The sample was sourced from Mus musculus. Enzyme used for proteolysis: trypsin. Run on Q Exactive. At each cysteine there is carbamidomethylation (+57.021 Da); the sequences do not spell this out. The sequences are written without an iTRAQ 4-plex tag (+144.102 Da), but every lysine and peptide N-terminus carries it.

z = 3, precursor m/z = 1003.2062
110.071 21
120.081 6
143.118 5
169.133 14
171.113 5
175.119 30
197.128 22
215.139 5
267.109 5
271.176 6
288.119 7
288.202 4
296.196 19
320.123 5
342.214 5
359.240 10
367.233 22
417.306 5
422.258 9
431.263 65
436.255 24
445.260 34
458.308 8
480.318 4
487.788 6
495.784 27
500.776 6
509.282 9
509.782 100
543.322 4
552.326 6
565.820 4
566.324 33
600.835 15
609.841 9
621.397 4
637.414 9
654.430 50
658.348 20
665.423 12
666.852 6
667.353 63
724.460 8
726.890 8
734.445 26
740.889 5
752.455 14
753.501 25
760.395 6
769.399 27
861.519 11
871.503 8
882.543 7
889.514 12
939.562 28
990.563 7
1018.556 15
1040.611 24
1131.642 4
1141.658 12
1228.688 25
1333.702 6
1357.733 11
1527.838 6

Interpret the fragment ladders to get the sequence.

Precursor (3+) at m/z 1003.2062: neutral mass 3006.597 Da.

y ladder (C-terminus first), start = water + proton (19.018):
y1 175.119: +156.101 = R
y2 288.202: +113.083 = L/I
y3 359.240: +71.038 = A
y4 458.308: +99.068 = V
y6 654.430: +196.122 = perhaps P + V (order unknown)
y7 753.501: +99.071 = V
y8 882.543: +129.042 = E
y9 939.562: +57.019 = G
y10 1040.611: +101.049 = T
y11 1141.658: +101.047 = T
y12 1228.688: +87.030 = S
y13 1357.733: +129.045 = E
y15 1527.838: +170.105 = perhaps A + V, or G + L/I (order unknown)
Intact peptide (MH+) less the final y ion: 1479.77 = unidentified residues

Here is the b series, read from the N-terminus and starting from a proton (1.007):
b1 417.306: +416.299 = K(+144.10) with the terminal +144.10
b3 665.423: +248.117 = perhaps F + T (order unknown)
b4 752.455: +87.032 = S
b5 889.514: +137.059 = H
b6 1018.556: +129.042 = E
b7 1131.642: +113.086 = L/I
b9 1333.702: +202.060 = perhaps A + M, or D + S (order unknown)

From b 1333.702, y 1527.838 and the neutral mass: 147.07 = F

Together the steps give K{248.117}SHEL{202.060}F{170.105}ESTTGEV{196.122}VALR, with each open stretch written as its mass. I and L are not distinguished.

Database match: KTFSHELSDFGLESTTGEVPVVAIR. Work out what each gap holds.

248.117: TF, 248.116 by calculation
202.060: SD, 202.059 by calculation
170.105: GL, 170.106 by calculation
196.122: PV, 196.121 by calculation
Whole peptide: calculated 3006.591 Da, measured 3006.597.

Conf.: 0.99
Assignments: 509.782 (b6^2+), 667.353 (b9^2+), 654.430 (y6), 445.260 (b5^2+), 566.324 (b7^2+), 175.119 (y1), 939.562 (y9), 769.399 (b11^2+), 734.445 (b4-18), 753.501 (y7), 1228.688 (y12), 436.255 (b5-18^2+), 1040.611 (y10), 367.233 (int. PVVA), 197.128 (int. VP), 110.071 (Imm-H), 658.348 (b9-18^2+), 296.196 (int. VPV), 1018.556 (b6), 600.835 (b8-18^2+), 752.455 (b4), 169.133 (int. VP-28), 1141.658 (y11), 665.423 (b3), 889.514 (b5), 1357.733 (y13), 861.519 (a5), 359.240 (y3), 609.841 (b8^2+), 871.503 (b5-18), 724.460 (a4), 458.308 (y4), 882.543 (y8), 288.119 (int. TGE), 990.563 (a6), 760.395 (b11-18^2+), 120.081 (Imm-F), 271.176 (y2-17), 1333.702 (b9), 500.776 (b6-18^2+), 1527.838 (y15), 417.306 (b1), 342.214 (y3-17), 267.109 (int. HE), 171.113 (int. GL), 740.889 (b10^2+), 320.123 (int. DFG), 143.118 (int. GL-28), 288.202 (y2), 480.318 (int. PVVAI), 1131.642 (b7)